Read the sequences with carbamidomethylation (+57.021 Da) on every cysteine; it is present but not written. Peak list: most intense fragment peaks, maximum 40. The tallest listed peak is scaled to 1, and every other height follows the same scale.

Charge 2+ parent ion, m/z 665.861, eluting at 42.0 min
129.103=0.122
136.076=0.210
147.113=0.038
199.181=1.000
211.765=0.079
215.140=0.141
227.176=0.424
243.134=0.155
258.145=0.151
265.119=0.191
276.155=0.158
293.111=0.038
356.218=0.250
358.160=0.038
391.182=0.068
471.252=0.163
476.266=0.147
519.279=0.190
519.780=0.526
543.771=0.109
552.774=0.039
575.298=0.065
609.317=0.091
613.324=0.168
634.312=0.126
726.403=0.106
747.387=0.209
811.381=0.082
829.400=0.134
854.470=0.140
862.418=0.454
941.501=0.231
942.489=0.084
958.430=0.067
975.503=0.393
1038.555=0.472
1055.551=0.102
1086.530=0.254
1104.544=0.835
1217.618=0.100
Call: IIEIDLDKDEK (prob. 99%)
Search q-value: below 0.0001 | From protein: Malate dehydrogenase (mdh, Q57AX1) | Protein positions: 285-295 | Species: Brucella abortus | Measured neutral mass: 1329.707 Da | Order taken from the database: none
Annotated peaks: a2 (199.181) | y9 (1104.544) | y7 (862.418) | b2 (227.176) | y8 (975.503) | y9-H2O (1086.530) | b3 (356.218) | y6 (747.387) | y4 (519.279) | y2 (276.155) | IE internal (243.134) | y2-H2O (258.145) | IE-CO internal (215.140) | y5 (634.312) | y1-H2O (129.103) | y9-H2O^2+ (543.771) | b9 (1055.551) | y10 (1217.618) | y10^2+ (609.317) | y3 (391.182) | y9^2+ (552.774) | y1 (147.113) | EID internal (358.160)

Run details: Source organism: Brucella abortus. Sample conditions: strain: 104-M; material: cells. Cleaved with trypsin. Data acquired on Q Exactive.